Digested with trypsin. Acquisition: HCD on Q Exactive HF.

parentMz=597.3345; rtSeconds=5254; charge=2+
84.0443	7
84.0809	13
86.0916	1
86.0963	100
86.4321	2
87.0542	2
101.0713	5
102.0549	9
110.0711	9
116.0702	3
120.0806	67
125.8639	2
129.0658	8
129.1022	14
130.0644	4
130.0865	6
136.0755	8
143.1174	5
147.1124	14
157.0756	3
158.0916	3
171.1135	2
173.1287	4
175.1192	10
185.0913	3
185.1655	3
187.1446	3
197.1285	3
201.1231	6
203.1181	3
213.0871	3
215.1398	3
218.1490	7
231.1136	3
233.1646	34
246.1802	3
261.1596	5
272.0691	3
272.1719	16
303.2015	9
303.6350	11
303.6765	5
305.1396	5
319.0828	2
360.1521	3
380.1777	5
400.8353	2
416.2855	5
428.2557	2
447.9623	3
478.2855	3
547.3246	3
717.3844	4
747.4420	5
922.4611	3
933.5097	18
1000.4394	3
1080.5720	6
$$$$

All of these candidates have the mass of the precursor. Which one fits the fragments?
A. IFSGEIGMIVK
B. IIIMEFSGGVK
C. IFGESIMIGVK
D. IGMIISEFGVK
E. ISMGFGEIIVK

IFGESIMIGVK (C). Ion matches (b and y): 6 for A, 4 for B, 9 for C, 5 for D and 4 for E.

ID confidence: 99%
Interpreted peaks:
84.0443 E-18 immonium
84.0809 K-17 immonium
86.0963 L/I immonium
102.0549 E immonium
120.0806 F immonium
129.1022 y1-18
130.0865 y1-17
143.1174 int(IG-28)
147.1124 y1
171.1135 int(IG)
173.1287 int(SI-28)
201.1231 int(SI)
233.1646 a2
246.1802 y2
261.1596 b2
303.2015 y3
416.2855 y4
547.3246 y5
747.4420 y7
933.5097 y9
1080.5720 y10